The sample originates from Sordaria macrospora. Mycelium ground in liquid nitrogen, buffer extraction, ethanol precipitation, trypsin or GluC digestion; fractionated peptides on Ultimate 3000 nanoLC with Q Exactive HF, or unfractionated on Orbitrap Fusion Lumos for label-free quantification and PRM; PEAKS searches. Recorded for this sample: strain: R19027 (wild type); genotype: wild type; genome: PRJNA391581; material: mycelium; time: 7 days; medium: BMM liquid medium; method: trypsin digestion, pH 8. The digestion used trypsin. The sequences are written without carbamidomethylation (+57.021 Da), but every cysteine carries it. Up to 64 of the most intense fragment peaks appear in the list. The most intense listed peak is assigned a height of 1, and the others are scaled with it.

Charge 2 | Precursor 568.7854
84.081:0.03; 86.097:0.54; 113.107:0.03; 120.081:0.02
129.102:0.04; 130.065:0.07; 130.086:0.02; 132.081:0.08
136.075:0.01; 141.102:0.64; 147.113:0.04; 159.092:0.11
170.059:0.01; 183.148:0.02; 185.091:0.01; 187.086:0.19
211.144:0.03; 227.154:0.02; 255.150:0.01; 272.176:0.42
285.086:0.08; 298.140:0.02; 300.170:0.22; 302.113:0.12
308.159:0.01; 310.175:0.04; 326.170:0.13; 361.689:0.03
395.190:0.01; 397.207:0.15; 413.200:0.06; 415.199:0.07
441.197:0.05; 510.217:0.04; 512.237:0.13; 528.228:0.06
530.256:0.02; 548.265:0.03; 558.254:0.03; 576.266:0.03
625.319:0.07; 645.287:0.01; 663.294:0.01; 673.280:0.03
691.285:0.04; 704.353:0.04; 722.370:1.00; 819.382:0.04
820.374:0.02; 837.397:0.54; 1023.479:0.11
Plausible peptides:
  LWDPLDSYK	high
Error: +1.1 ppm; Explained intensity: 73%; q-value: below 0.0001; Protein's organism: Sordaria macrospora; Neutral mass: 1135.556 Da; Residues whose order the peaks leave open: none
Interpreted peaks:
mz,ion
147.113,y1
310.175,y2
397.207,y3
512.237,y4
625.319,y5
722.370,y6
361.689,y6++
837.397,y7
1023.479,y8
300.170,b2
415.199,b3
129.102,y1-H2O
130.086,y1-NH3
819.382,y7-H2O
820.374,y7-NH3
272.176,a2
183.148,internal PL-CO
211.144,internal PL
302.113,internal WD
326.170,internal DPL
413.200,internal PLDS
441.197,internal DPLD
576.266,internal PLDSY
84.081,Imm-K-NH3
86.097,Imm-L/I
136.075,Imm-Y
159.092,Imm-W